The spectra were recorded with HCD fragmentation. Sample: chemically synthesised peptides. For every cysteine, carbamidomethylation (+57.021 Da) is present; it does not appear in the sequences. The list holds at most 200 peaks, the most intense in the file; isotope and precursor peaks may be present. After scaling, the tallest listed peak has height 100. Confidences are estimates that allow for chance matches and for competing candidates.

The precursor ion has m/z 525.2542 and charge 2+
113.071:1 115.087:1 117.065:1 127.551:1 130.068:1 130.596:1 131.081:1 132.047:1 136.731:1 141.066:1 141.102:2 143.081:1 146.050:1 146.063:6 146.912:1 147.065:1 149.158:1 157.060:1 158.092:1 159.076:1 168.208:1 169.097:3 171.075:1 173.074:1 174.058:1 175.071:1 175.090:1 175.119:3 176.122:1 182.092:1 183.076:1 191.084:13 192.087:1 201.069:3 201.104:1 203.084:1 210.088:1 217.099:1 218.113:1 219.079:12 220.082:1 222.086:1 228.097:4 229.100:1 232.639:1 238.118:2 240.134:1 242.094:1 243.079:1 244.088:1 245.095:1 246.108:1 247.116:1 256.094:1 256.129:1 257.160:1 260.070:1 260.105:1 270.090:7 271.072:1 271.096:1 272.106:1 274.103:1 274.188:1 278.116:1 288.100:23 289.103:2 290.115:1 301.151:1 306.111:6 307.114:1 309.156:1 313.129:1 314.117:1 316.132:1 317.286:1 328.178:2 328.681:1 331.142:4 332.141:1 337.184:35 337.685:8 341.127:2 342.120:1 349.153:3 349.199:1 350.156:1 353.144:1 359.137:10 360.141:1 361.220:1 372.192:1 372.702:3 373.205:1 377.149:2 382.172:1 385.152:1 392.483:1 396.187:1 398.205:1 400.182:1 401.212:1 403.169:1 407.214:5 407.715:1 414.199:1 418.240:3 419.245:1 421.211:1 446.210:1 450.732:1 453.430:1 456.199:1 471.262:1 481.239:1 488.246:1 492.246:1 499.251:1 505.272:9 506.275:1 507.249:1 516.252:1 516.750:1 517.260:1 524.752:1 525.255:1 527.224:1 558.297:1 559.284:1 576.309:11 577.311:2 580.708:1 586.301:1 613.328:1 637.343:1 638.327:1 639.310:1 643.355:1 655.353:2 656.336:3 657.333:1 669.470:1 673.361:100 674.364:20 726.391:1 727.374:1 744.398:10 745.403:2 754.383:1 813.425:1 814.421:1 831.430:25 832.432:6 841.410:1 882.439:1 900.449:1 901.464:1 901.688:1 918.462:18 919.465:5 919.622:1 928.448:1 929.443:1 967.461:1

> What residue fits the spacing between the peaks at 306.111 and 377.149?
Observed difference: 71.038. Matching residue: alanine (A). Residue mass: 71.037.

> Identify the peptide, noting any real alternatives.
MSSAPASGSVR
P(correct): 99%

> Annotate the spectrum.
y_7	673.361
y_7²⁺	337.184
y_9	831.430
b_3-H2O	288.100
y_7+i	674.364
y_10	918.462
a_2	191.084
b_2	219.079
y_6	576.309
y_8	744.398
b_4-H2O	359.137
y_5	505.272
y_7²⁺+i	337.685
b_3	306.111
y_9+i	832.432
y_10+i	919.465
y_9-H2O²⁺	407.214
internal SSA-H2O	228.097
y_4	418.240
y_8²⁺	372.702
y_7-NH3	656.336
a_4	349.153
b_2-H2O	201.069
y_1	175.119
internal AP	169.097
y_7-H2O²⁺	328.178
y_8+i	745.403
internal AP-CO	141.102
b_4	377.149
internal SAP-H2O	238.118
b_3-H2O+i	289.103
y_6+i	577.311
y_7-H2O	655.353
y_10-H2O	900.449
y_5+i	506.275
y_9-H2O²⁺+i	407.715
internal SSA	246.108
internal SA	159.076
internal SA-CO	131.081
b_4-H2O+i	360.141
internal SAP	256.129
y_9-H2O	813.425
internal SS-H2O	157.060
a_3	278.116
y_8²⁺+i	373.205
internal SA-H2O	141.066
y_5-NH3	488.246
internal PASGS	400.182
precursor-H2O²⁺	516.252
b_2+i	220.082
b_3+i	307.114
y_7-H2O²⁺+i	328.681
y_3	361.220
y_2	274.188
a_2+i	192.087
y_9-H2O+i	814.421
y_4+i	419.245
internal PASGSV	499.251
internal SS	175.071
precursor²⁺	525.255
internal SSA-H2O+i	229.100
y_4-NH3	401.212
y_8-NH3	727.374
y_6-H2O	558.297
internal APA	240.134
y_6-NH3	559.284
y_2-NH3	257.160
y_1-NH3	158.092
y_8-H2O	726.391
b_6-H2O	527.224
a_4+i	350.156
y_10-H2O²⁺	450.732
precursor-H2O²⁺+i	516.750
y_1+i	176.122

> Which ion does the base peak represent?
Ion y_7 is the peak at m/z 673.361: the last 7 residues (PASGSVR), charge 1+.

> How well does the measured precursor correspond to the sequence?
Using the theoretical m/z of 525.2558, one obtains an error of -3.1 ppm.

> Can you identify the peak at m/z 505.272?
m/z 505.272 is identified as y_5, representing the last 5 residues (SGSVR), charge 1+.